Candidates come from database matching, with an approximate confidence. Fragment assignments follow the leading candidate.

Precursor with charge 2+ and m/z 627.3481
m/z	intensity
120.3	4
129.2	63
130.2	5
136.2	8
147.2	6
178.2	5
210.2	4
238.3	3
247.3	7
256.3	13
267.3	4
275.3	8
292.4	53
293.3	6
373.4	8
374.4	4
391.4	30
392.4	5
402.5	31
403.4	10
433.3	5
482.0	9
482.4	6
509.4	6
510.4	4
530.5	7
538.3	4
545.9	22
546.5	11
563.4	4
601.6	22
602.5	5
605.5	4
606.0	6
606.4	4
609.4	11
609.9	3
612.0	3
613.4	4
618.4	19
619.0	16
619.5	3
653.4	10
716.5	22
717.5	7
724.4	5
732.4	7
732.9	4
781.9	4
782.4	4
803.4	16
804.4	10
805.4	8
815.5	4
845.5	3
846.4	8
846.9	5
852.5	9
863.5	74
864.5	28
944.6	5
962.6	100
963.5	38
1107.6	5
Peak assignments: 962.6 = y9, 863.5 = y8, 129.2 = y1-H2O, 292.4 = b2, 963.5 = y9 iso1, 402.5 = y4, 391.4 = b3, 864.5 = y8 iso1, 545.9 = y10 2+, 601.6 = y6, 716.5 = y7, 618.4 = p-H2O 2+, 653.4 = b5, 403.4 = y4 iso1, 482.0 = y9 2+, 852.5 = b7, 373.4 = b3-H2O, 275.3 = b2-NH3, 717.5 = y7 iso1, 530.5 = y5, 147.2 = y1, 944.6 = y9-H2O, 392.4 = b3 iso1, 724.4 = b6, 602.5 = y6 iso1, 1107.6 = b10, 120.3 = Imm-F, 538.3 = b4, 845.5 = y8-H2O
Potential peptides:
- YKVFDAKPSAK (confidence 99%)
PTMs: none; Formula: C59H92N14O16; Theoretical neutral mass: 1252.6816 Da; Backbone bonds with an ion: 8 of 10; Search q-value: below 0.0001; Species: Homo sapiens; Observed mass: 1252.682 Da; Order not fixed by the main ion series: P8-A10

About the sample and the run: Species sampled: Homo sapiens. The digestion used trypsin. How were the spectra acquired? On Orbitrap Fusion Lumos, using HCD. Fragments were measured at unit resolution, so match them within 0.5 m/z.